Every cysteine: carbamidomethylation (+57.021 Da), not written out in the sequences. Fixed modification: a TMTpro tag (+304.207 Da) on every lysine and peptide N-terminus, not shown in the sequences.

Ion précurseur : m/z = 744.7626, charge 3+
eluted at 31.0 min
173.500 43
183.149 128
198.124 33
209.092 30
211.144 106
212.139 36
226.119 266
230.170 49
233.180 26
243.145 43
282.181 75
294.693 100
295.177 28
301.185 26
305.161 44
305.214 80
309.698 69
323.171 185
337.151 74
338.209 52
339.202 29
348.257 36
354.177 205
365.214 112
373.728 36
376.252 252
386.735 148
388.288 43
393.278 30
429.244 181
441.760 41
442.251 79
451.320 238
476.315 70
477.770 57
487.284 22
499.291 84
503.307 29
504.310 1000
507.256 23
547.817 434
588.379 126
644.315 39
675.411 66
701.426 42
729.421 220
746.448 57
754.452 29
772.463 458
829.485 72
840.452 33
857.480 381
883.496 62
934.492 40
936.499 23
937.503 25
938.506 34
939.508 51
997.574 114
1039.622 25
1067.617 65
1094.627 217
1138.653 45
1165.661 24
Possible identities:
- AQPQQPLAPPQPSHK - near certain
Modified residues: only the fixed ones
Formula: C88[13C]14H164N24[15N]4O27
Calculated monoisotopic mass: 2231.2672 Da
Matched intensity: 83%
Backbone bonds with an ion: 11 of 14
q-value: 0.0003
From protein: Rap guanine nucleotide exchange factor 2 (Rapgef2, F1M386)
Residues: 1034-1048
Neutral mass: 2231.266 Da
Residues the ladder does not order: P3-Q4, P6-L7, P10-Q11
Identified fragments: int. PL-28 = 183.149, int. QP-28 = 198.124, int. PL = 211.144, int. QP = 226.119, int. PLA = 282.181, y2(2+) = 294.693, whole tag = 305.214, int. PPQ = 323.171, y3(2+) = 338.209, int. QPL = 339.202, a1 = 348.257, int. QPQ = 354.177, b1 = 376.252, y4(2+) = 386.735, y5-18(2+) = 441.760, y5-17(2+) = 442.251, y1 = 451.320, a2 = 476.315, b2-17 = 487.284, y6(2+) = 499.291, b2 = 504.310, int. PPQPS = 507.256, y7(2+) = 547.817, y2 = 588.379, int. PPQPSH = 644.315, y3 = 675.411, a4 = 701.426, b4 = 729.421, y4-18 = 754.452, y4 = 772.463, a5 = 829.485, b5-17 = 840.452, b5 = 857.480, y5-17 = 883.496, b6-17 = 937.503, y6 = 997.574, a7 = 1039.622, b7 = 1067.617, y7 = 1094.627, b8 = 1138.653, y8 = 1165.661

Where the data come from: Sample source (organism): Rattus norvegicus. Whole brain lysed in urea, Lys-C and trypsin digestion, 11-plex or 16-plex TMT labelling, offline basic reversed-phase fractionation, acidic LC-MS/MS on Orbitrap Fusion. Recorded for this sample: material: whole brain. Enzyme: trypsin. Setup: Orbitrap Fusion, HCD.